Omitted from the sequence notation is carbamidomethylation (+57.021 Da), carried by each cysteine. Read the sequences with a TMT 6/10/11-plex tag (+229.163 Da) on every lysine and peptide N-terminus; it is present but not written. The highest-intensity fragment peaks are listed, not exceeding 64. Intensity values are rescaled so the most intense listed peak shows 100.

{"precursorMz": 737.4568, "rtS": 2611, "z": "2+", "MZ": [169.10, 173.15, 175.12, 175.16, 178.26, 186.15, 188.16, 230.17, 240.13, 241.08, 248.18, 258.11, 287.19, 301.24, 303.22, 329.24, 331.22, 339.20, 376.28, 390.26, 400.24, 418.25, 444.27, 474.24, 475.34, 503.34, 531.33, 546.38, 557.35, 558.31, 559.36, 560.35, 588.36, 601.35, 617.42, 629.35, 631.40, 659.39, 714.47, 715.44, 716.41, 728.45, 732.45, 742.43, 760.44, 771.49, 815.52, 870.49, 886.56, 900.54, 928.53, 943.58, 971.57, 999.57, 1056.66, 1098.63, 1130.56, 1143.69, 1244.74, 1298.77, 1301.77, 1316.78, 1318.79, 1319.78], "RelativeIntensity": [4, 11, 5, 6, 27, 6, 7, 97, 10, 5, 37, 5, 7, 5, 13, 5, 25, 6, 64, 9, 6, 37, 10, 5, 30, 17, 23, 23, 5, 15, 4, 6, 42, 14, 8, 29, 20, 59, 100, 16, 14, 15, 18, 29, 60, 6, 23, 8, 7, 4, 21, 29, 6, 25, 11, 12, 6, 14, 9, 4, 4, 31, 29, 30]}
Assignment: TSLGATPAAVK
Reliability: 99%
Modifications: only the fixed ones; Formula: C60[13C]8H118N14[15N]2O19; Monoisotopic mass: 1472.8968 Da; Mass error: +1.5 ppm; Share of listed intensity explained: 70%; Observed mass: 1472.899 Da; Order taken from the database: none
Fragment annotation: int(PA) = 169.10, intact tag = 230.17, int(PAA) = 240.13, a1 = 303.22, b1 = 331.22, int(PAAV) = 339.20, y1 = 376.28, a2 = 390.26, b2-H2O = 400.24, b2 = 418.25, y2 = 475.34, a3 = 503.34, b3 = 531.33, y3 = 546.38, b4 = 588.36, y4 = 617.42, a5 = 631.40, b5 = 659.39, y5 = 714.47, parent-H2O++ = 728.45, a6 = 732.45, b6-H2O = 742.43, b6 = 760.44, y6 = 815.52, y7 = 886.56, a8 = 900.54, b8 = 928.53, y8 = 943.58, a9 = 971.57, b9 = 999.57, y9 = 1056.66, b10 = 1098.63, y10 = 1143.69

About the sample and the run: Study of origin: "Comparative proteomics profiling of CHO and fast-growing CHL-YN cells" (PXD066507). This sample is of Cricetulus griseus origin. Recorded for this sample: tmt channels: CHO-K1-IgG cells, CHL-YN-IgG cells, lung tissue (triplicates); fraction: 24. The proteins underwent trypsin digestion. Recorded with HCD fragmentation (instrument: Orbitrap Fusion Lumos).